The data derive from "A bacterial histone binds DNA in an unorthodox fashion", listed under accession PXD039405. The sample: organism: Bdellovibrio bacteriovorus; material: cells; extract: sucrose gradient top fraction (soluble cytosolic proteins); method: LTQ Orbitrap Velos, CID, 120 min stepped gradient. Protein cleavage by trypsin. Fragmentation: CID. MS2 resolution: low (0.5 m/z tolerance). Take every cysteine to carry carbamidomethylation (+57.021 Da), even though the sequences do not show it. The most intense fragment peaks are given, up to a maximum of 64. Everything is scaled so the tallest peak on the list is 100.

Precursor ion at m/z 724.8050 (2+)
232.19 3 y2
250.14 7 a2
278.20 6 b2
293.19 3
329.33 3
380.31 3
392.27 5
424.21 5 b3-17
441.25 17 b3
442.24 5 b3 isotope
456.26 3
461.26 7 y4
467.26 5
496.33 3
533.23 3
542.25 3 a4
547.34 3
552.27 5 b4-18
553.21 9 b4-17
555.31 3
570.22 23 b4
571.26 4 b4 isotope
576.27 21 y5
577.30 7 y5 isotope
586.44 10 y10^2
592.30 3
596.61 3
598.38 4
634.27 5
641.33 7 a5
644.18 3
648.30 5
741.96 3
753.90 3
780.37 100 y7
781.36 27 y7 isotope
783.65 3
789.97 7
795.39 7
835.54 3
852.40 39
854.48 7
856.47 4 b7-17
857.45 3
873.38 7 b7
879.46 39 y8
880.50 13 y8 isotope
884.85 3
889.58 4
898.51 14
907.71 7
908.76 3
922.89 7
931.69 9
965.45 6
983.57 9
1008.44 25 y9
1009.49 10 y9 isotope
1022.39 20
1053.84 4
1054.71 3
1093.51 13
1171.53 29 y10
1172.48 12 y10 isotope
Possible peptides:
* NYYEVGFDNDGR (very high, 99%)
Error: -3.4 ppm; Share of listed intensity explained: 63%; Cleavages seen: 7 of 11; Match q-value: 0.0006; Organism: Bdellovibrio bacteriovorus; Measured neutral mass: 1447.595 Da